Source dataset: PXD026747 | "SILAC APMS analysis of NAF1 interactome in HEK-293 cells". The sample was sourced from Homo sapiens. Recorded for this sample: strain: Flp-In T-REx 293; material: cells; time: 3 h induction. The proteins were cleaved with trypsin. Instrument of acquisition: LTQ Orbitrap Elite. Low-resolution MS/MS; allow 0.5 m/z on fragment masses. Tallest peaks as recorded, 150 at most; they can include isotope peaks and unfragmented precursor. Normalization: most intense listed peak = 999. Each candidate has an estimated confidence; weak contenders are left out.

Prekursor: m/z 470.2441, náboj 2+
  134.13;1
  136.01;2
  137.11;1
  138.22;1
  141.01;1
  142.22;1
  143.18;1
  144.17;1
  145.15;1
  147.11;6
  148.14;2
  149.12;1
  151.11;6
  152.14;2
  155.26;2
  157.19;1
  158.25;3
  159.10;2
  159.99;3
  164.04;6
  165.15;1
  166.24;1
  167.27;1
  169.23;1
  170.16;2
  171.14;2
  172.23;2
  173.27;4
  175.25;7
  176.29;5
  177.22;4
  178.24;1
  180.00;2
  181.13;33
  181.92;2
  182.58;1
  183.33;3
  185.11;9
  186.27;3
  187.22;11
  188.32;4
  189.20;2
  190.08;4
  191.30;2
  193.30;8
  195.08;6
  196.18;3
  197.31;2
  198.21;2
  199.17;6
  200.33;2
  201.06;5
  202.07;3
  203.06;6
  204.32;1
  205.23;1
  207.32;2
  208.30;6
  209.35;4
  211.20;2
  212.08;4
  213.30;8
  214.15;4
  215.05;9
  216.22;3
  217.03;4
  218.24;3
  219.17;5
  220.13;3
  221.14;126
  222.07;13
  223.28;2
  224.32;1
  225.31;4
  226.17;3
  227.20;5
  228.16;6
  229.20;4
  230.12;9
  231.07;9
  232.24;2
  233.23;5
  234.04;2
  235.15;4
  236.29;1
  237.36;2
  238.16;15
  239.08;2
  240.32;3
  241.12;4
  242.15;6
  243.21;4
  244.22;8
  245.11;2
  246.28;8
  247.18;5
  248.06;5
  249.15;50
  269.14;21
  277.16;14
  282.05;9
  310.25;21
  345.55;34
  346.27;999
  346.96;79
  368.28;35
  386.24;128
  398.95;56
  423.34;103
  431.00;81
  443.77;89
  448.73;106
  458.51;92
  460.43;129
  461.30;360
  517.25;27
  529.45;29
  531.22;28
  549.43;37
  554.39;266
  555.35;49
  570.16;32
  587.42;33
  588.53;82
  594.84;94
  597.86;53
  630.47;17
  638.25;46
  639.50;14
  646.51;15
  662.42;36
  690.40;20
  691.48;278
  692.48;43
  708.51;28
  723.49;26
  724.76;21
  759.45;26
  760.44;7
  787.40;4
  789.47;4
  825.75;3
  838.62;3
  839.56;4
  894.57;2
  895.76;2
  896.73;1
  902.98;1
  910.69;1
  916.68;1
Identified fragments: 181.13 y1+, 310.25 y2+, 423.34 y3+, 554.39 y4+, 691.48 y5+, 346.27 y5++, 249.15 b2+, 386.24 b3+, 517.25 b4+, 759.45 b6+, 368.28 b3-H2O+, 221.14 a2+, 461.30 prec-H2O++, 555.35 y4+ isotope, 692.48 y5+ isotope, 760.44 b6+ isotope
Sequence: TFHMLER(+6)
Match confidence: very strong, 99%
PTMs: a heavy SILAC label on R7
Formula: C35[13C]6H64N12O11S
Monoisotopic mass: 938.4740 Da
Intensity explained: 60%
Bond coverage: 5 of 6
Taxon: Homo sapiens
Precursor neutral mass: 938.474 Da
Order not shown by the fragments: T1-F2